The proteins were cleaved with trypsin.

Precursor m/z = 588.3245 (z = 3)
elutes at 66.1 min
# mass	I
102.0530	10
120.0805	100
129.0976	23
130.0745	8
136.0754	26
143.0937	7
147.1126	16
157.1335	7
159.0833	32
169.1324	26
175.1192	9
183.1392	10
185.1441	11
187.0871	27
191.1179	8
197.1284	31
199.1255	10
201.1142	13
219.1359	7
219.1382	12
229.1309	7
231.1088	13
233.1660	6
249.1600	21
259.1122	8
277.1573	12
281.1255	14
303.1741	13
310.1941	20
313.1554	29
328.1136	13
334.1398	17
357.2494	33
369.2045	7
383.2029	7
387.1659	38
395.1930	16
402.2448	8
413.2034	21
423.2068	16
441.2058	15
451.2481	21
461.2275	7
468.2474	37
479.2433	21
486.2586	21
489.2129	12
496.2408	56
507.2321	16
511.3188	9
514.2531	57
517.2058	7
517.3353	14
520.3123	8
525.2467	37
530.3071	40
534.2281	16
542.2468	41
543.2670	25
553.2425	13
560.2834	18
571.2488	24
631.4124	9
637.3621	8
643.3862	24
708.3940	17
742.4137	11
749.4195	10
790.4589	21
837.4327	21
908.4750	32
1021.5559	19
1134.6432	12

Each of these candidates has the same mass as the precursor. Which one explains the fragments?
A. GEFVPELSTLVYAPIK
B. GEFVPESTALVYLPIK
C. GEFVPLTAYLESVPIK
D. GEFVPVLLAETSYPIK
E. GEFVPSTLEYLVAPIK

Answer D: GEFVPVLLAETSYPIK. Matched b and y ion counts: 3 for A, 3 for B, 3 for C, 10 for D and 3 for E.

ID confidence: 99%
Assignments: imm F 120.0805, y3 357.2494, y8 908.4750, imm Y 136.0754, y7 837.4327, y9 1021.5559, b3 334.1398, y6 708.3940, y1 147.1126, y10 1134.6432, b7 742.4137, y4 520.3123